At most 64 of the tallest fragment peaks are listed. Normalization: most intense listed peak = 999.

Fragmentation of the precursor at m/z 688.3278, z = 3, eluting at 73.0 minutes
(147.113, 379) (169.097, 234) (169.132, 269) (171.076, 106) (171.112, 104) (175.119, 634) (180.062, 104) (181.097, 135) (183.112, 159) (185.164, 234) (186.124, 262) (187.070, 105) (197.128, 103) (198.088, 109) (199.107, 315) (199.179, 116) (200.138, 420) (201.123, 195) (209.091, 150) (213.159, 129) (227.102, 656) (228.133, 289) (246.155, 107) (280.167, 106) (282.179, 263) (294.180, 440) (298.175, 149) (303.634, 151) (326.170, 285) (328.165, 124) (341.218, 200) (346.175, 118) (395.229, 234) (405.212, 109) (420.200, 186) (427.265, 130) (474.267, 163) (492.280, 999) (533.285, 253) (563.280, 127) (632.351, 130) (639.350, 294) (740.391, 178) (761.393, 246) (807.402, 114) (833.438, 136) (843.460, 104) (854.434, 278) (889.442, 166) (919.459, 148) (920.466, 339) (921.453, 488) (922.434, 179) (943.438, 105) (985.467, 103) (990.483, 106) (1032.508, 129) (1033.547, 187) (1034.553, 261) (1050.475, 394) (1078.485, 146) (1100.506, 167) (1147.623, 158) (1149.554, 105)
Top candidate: (cam)-LKQM(ox)FGNADMNTFPTFK
Conf.: 55%
Next best: LK(cam)QM(ox)FGNADMNTFPTFK (35%)
Positional isomers that this scan does not fully resolve.
Source protein: ATP synthase peripheral stalk subunit F6, mitochondrial (ATP5PF, P18859)
Residues: 78-94
Organism: Homo sapiens
Explained peaks, taking the likeliest candidate:
* 492.280 = y4
* 294.180 = y2
* 147.113 = y1
* 639.350 = y5
* 854.434 = y7
* 282.179 = b2-NH3
* 395.229 = y3
* 740.391 = y6
* 1100.506 = y9
* 474.267 = y4-H2O
* 1078.485 = b9
* 427.265 = b3
* 328.165 = int. TFP-H2O
* 346.175 = int. TFP
* 171.112 = b1
* 985.467 = y8

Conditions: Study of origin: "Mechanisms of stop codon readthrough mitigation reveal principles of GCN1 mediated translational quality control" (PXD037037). The study's record names Caenorhabditis elegans and Homo sapiens. Proteolysis was carried out with trypsin. Spectra were acquired by HCD fragmentation; the instrument was Q Exactive HF.